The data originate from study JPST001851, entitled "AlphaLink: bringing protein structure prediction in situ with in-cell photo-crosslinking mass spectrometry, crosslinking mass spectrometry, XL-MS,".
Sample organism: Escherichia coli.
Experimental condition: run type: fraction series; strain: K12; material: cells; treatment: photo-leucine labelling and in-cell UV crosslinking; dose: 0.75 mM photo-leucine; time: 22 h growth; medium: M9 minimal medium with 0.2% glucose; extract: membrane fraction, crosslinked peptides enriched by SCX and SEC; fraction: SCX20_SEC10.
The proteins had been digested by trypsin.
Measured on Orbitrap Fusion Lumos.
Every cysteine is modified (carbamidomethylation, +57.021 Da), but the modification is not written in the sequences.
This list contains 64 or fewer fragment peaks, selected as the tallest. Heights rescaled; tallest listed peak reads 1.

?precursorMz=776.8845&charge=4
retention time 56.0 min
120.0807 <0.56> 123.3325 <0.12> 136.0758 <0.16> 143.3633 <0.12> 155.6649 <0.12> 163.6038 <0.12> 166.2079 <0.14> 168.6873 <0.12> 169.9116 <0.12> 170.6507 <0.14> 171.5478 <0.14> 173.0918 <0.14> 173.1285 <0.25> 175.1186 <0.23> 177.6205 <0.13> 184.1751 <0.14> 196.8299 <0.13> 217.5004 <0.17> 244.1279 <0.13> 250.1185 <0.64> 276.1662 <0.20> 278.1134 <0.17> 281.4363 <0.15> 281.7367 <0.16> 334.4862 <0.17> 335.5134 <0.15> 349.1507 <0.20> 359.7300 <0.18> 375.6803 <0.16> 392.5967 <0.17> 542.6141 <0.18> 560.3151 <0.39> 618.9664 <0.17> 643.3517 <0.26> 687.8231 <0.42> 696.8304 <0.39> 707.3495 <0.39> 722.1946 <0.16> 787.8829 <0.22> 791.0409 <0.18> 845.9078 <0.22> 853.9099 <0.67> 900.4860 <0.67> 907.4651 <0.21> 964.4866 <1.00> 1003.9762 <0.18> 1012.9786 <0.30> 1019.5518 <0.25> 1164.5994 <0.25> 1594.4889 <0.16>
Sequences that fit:
1) NYQYKDHGSLVSLSNFSTVGSLM[Oxidation]GNLTR	90%
Chemical formula: C134H210N38O45S
Precursor error: +1.8 ppm
Matched intensity: 61%
Cleavages seen: 10 of 27
Taxon: Escherichia coli
Precursor neutral mass: 3103.509 Da
Order not fixed by the main ion series: N1-Y2, Q3-S12, L13-N15, F16-S17, T18-V19, S21-L22, G24-L26
Peak labels:
- 120.0807: imm(F)
- 136.0758: imm(Y)
- 175.1186: y1
- 244.1279: int KD
- 250.1185: a2
- 276.1662: y2
- 278.1134: b2
- 349.1507: int SNF
- 560.3151: y5
- 643.3517: y6-CH4SO
- 687.8231: b12-H2O++
- 696.8304: b12++
- 707.3495: y6
- 787.8829: b14-H2O++
- 853.9099: b15++
- 900.4860: y9-CH4SO
- 907.4651: y8
- 964.4866: y9
- 1012.9786: b18-NH3++
- 1164.5994: y11